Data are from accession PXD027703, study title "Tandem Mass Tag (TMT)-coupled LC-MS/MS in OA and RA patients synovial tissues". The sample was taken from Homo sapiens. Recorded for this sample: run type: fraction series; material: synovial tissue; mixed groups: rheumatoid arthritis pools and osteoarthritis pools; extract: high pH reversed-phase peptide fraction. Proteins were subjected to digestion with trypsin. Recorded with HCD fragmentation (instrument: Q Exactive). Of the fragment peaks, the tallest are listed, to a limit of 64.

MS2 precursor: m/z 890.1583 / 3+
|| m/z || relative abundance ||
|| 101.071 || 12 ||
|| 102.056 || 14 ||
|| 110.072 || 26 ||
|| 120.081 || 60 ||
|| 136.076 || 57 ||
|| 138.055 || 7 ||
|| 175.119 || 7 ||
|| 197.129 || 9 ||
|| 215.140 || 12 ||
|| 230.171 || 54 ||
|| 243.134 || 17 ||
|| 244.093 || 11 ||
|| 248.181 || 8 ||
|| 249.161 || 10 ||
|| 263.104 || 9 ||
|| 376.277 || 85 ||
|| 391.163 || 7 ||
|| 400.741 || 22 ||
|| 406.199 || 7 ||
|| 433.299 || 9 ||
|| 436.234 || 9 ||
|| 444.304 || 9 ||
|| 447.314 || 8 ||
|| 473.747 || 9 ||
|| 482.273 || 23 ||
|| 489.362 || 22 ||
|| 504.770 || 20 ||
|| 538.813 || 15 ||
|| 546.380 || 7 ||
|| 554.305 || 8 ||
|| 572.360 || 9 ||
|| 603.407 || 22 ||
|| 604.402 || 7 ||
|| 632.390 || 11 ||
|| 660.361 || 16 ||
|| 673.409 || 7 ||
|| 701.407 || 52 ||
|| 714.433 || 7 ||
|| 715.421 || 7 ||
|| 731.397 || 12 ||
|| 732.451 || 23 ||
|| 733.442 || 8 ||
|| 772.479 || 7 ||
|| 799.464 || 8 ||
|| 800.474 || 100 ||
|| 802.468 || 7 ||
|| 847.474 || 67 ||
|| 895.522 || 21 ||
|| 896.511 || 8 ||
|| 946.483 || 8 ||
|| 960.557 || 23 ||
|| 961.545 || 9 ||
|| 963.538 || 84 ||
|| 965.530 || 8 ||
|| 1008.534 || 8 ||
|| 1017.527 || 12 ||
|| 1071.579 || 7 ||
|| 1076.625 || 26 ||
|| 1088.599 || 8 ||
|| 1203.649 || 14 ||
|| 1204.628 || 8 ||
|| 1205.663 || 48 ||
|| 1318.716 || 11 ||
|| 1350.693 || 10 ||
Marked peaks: {"376.277": "y(1)+ +K(+229.16)", "489.362": "y(2)+ +L", "603.407": "y(3)+ +N", "732.451": "y(4)+ +E", "847.474": "y(5)+ +D", "960.557": "y(6)+ +I", "1203.649": "y(8)+ +DQ", "444.304": "b(2)+ +(+229.16)-TL", "572.360": "b(3)+ +Q", "701.407": "b(4)+ +E", "800.474": "b(5)+ +V", "963.538": "b(6)+ +Y", "1076.625": "b(7)+ +I", "1205.663": "b(8)+ +E", "714.433": "y(4)-H2O+", "715.421": "y(4)-NH3+", "1071.579": "y(7)-NH3+", "673.409": "a(4)+", "772.479": "a(5)+", "215.140": "internal IE-CO", "243.134": "internal IE", "244.093": "internal DQ", "263.104": "internal FD", "391.163": "internal FDQ", "406.199": "internal YIE", "101.071": "Imm-Q", "102.056": "Imm-E", "120.081": "Imm-F", "136.076": "Imm-Y", "230.171": "intact tag"}
Putative IDs:
- (+229.16)-TLQEVYIELFDQIDENLK(+229.16) 99%
Mods: a TMT 6/10/11-plex tag on the N-terminus and a TMT 6/10/11-plex tag on K18; Elemental formula: C116[13C]8H196N24[15N]2O38; Theoretical neutral mass: 2667.4413 Da; Mass error: +4.4 ppm; Intensity explained: 70%; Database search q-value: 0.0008; Neutral mass: 2667.453 Da; Order not shown by the fragments: T1-L2, L9-F10, D11-Q12